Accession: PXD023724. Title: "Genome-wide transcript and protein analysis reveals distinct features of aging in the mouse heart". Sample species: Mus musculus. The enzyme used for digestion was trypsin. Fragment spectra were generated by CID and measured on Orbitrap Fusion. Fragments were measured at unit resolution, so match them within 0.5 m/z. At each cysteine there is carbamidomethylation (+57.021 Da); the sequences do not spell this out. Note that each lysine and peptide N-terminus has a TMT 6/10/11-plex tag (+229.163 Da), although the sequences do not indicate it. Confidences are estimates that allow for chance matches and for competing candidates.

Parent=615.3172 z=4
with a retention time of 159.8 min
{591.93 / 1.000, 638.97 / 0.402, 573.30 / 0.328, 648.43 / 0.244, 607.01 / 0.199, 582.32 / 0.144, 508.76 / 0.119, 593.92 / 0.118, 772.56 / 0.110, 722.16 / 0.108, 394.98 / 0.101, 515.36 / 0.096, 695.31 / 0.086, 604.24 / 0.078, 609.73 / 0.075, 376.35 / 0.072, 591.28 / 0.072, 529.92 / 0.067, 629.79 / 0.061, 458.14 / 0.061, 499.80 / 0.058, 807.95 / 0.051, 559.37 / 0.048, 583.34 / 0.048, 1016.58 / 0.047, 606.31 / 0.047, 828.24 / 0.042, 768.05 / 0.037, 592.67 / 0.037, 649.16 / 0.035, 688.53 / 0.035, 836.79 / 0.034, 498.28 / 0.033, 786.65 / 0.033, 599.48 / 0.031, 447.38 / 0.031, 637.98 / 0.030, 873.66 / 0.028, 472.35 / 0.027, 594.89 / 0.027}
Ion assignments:
y1 +K: 376.35
y8²⁺: 591.93
y8³⁺: 394.98
y9²⁺ +L: 648.43
y10²⁺ +F: 722.16
y11²⁺ +T: 772.56
y11³⁺: 515.36
b6: 1016.58
b6²⁺: 508.76
b7²⁺ +F: 582.32
b8²⁺ +L: 638.97
b12²⁺: 873.66
Candidate: M[+15.9949]M[+15.9949]DFETFLPMLQHISK
ID confidence: good
Mass error: -4.7 ppm | Explained intensity: 57% | Bonds covered: 6 of 15 | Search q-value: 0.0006 | Organism: Mus musculus | Order not fixed by the main ion series: M1-E5, P9-Q12, H13-S15